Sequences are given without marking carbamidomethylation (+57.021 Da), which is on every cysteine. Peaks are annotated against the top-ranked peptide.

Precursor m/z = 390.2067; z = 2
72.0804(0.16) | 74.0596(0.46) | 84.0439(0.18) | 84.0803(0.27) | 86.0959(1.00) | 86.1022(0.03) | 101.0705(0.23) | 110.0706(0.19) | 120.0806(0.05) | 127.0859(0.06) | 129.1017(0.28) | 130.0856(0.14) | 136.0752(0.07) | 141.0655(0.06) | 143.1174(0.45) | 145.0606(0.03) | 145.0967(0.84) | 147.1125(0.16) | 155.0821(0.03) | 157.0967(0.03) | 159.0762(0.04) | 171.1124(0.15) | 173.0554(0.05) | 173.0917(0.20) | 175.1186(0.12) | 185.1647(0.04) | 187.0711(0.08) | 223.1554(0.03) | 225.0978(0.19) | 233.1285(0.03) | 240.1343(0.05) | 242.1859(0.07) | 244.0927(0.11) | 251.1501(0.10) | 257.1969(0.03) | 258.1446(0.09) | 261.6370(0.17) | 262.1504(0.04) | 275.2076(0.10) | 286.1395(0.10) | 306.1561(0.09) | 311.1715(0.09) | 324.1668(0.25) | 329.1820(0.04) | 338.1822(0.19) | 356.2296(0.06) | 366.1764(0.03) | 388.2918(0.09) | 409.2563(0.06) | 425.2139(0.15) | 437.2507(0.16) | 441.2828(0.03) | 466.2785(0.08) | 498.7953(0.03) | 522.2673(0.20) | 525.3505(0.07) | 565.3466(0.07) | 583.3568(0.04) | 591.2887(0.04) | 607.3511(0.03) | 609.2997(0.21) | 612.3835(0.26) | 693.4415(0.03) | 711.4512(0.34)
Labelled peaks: 175.1186 is y1 +R, 262.1504 is y2 +S, 425.2139 is y3 +Y, 522.2673 is y4 +P, 261.6370 is y4^2, 609.2997 is y5 +S, 171.1124 is b2 +GL, 258.1446 is b3 +S, 591.2887 is y5-18, 240.1343 is b3-18, 143.1174 is a2, 86.0959 is immonium L/I, 136.0752 is immonium Y
Proposed sequence: GLSPYSR, confident, 98%
Modifications: none | Molecular formula: C34H54N10O11 | Error: +1.9 ppm | Matched intensity: 30% | Bonds covered: 5 of 6 | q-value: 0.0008 | From protein: Transmembrane protein (TGME49_240570, S8GQ73) | Species: Toxoplasma gondii

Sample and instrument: Species sampled: Toxoplasma gondii ME49. Sample conditions: strain: ME49; extract: in-gel tryptic digest. The digesting enzyme was trypsin. The mass spectrometer used for acquisition was Orbitrap Eclipse.